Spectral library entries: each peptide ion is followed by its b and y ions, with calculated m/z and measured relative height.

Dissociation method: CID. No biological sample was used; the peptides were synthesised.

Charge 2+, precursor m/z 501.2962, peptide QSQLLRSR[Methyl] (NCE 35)
mz:189.135 ab:39 "y1"
mz:216.098 ab:5 "b2"
mz:276.167 ab:22 "y2"
mz:329.722 ab:26 "y5++"
mz:344.156 ab:18 "b3"
mz:363.716 ab:2 "b6++"
mz:393.751 ab:16 "y6++"
mz:407.233 ab:11 "b7++"
mz:432.268 ab:6 "y3"
mz:437.267 ab:25 "y7++"
mz:457.241 ab:5 "b4"
mz:545.352 ab:8 "y4"
mz:570.325 ab:3 "b5"
mz:658.436 ab:100 "y5"
mz:726.426 ab:14 "b6"
mz:786.494 ab:6 "y6"
mz:813.458 ab:30 "b7"
mz:873.526 ab:1 "y7"

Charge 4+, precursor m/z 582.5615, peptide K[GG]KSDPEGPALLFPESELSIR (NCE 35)
mz:175.119 ab:1 "y1"
mz:244.663 ab:1 "y4++"
mz:288.203 ab:5 "y2"
mz:352.701 ab:4 "y6++"
mz:375.235 ab:16 "y3"
mz:400.201 ab:2 "b6++"
mz:417.222 ab:2 "y7++"
mz:428.712 ab:3 "b7++"
mz:458.272 ab:2 "b3"
mz:465.748 ab:100 "y8++"
mz:466.586 ab:66 "b12+++"
mz:477.238 ab:1 "b8++"
mz:488.319 ab:19 "y4"
mz:498.937 ab:2 "b13+++"
mz:512.757 ab:4 "b9++"
mz:539.282 ab:19 "y9++"
mz:541.951 ab:9 "b14+++"
mz:569.299 ab:20 "b10++"
mz:570.961 ab:7 "b15+++"
mz:573.299 ab:8 "b4"
mz:595.824 ab:2 "y10++"
mz:613.976 ab:8 "b16+++"
mz:617.362 ab:9 "y5"
mz:625.841 ab:51 "b11++"
mz:651.670 ab:10 "b17+++"
mz:652.366 ab:8 "y11++"
mz:680.681 ab:11 "b18+++"
mz:699.375 ab:97 "b12++"
mz:704.394 ab:13 "y6"
mz:718.376 ab:2 "b19+++"
mz:736.411 ab:2 "y13++"
mz:747.901 ab:1 "b13++"
mz:764.922 ab:1 "y14++"
mz:799.394 ab:2 "b6"
mz:812.422 ab:15 "b14++"
mz:833.436 ab:4 "y7"
mz:855.938 ab:1 "b15++"
mz:856.416 ab:4 "b7"
mz:920.460 ab:6 "b16++"
mz:930.489 ab:21 "y8"
mz:1077.557 ab:1 "y9"

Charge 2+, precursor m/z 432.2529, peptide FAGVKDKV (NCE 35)
mz:219.113 ab:45 "b2"
mz:245.155 ab:2 "y4++"
mz:246.181 ab:11 "y2"
mz:276.134 ab:11 "b3"
mz:323.200 ab:45 "y6++"
mz:358.719 ab:37 "y7++"
mz:361.208 ab:9 "y3"
mz:373.713 ab:37 "b7++"
mz:375.203 ab:11 "b4"
mz:489.303 ab:22 "y4"
mz:503.298 ab:2 "b5"
mz:588.372 ab:9 "y5"
mz:618.325 ab:19 "b6"
mz:645.393 ab:100 "y6"
mz:716.430 ab:15 "y7"
mz:746.420 ab:23 "b7"

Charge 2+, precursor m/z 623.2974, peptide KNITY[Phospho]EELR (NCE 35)
mz:175.119 ab:1 "y1"
mz:229.142 ab:1 "b4++"
mz:243.145 ab:7 "b2"
mz:288.203 ab:44 "y2"
mz:356.229 ab:8 "b3"
mz:417.246 ab:11 "y3"
mz:445.686 ab:3 "y6++"
mz:457.277 ab:4 "b4"
mz:502.228 ab:3 "y7++"
mz:536.242 ab:1 "b8++"
mz:546.288 ab:12 "y4"
mz:559.250 ab:5 "y8++"
mz:700.307 ab:3 "b5"
mz:789.318 ab:26 "y5"
mz:829.349 ab:9 "b6"
mz:890.366 ab:89 "y6"
mz:958.392 ab:48 "b7"
mz:1003.450 ab:59 "y7"
mz:1071.476 ab:12 "b8"
mz:1117.493 ab:100 "y8"

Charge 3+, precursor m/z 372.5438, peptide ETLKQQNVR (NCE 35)
mz:175.119 ab:3 "y1"
mz:194.619 ab:1 "y3++"
mz:258.648 ab:6 "y4++"
mz:274.187 ab:11 "y2"
mz:300.671 ab:3 "b5++"
mz:322.677 ab:52 "y5++"
mz:386.725 ab:100 "y6++"
mz:388.230 ab:27 "y3"
mz:443.267 ab:18 "y7++"
mz:471.256 ab:2 "b8++"
mz:472.277 ab:1 "b4"
mz:516.289 ab:3 "y4"
mz:600.335 ab:1 "b5"

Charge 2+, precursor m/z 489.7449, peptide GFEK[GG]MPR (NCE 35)
mz:175.119 ab:13 "y1"
mz:205.097 ab:27 "b2"
mz:272.172 ab:100 "y2"
mz:288.642 ab:4 "b4++"
mz:323.179 ab:5 "y4++"
mz:334.140 ab:10 "b3"
mz:354.163 ab:5 "b5++"
mz:387.700 ab:52 "y5++"
mz:403.212 ab:72 "y3"
mz:461.234 ab:50 "y6++"
mz:576.278 ab:37 "b4"
mz:645.350 ab:81 "y4"
mz:707.318 ab:74 "b5"
mz:774.393 ab:58 "y5"
mz:804.371 ab:6 "b6"

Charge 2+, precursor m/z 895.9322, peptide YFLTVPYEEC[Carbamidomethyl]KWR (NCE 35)
mz:311.139 ab:3 "b2"
mz:424.223 ab:3 "b3"
mz:525.271 ab:3 "b4"
mz:584.266 ab:5 "y8++"
mz:624.339 ab:3 "b5"
mz:633.800 ab:2 "y9++"
mz:649.324 ab:3 "y4"
mz:684.324 ab:3 "y10++"
mz:740.866 ab:6 "y11++"
mz:778.366 ab:2 "y5"
mz:907.409 ab:1 "y6"
mz:1070.472 ab:2 "y7"
mz:1167.525 ab:100 "y8"
mz:1266.594 ab:8 "y9"
mz:1367.641 ab:5 "y10"
mz:1480.725 ab:2 "y11"

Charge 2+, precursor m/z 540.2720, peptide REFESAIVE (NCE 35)
mz:247.129 ab:28 "y2"
mz:360.213 ab:3 "y3"
mz:417.211 ab:17 "b7++"
mz:431.250 ab:1 "y4"
mz:466.745 ab:100 "b8++"
mz:518.282 ab:4 "y5"
mz:562.262 ab:2 "b4"
mz:649.294 ab:2 "b5"
mz:720.331 ab:6 "b6"
mz:833.415 ab:62 "b7"
mz:932.484 ab:34 "b8"

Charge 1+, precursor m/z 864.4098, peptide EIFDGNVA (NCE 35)
mz:475.215 ab:4 "y5"
mz:505.229 ab:4 "b4"
mz:562.251 ab:3 "b5"
mz:622.283 ab:15 "y6"
mz:676.294 ab:15 "b6"
mz:775.362 ab:100 "b7"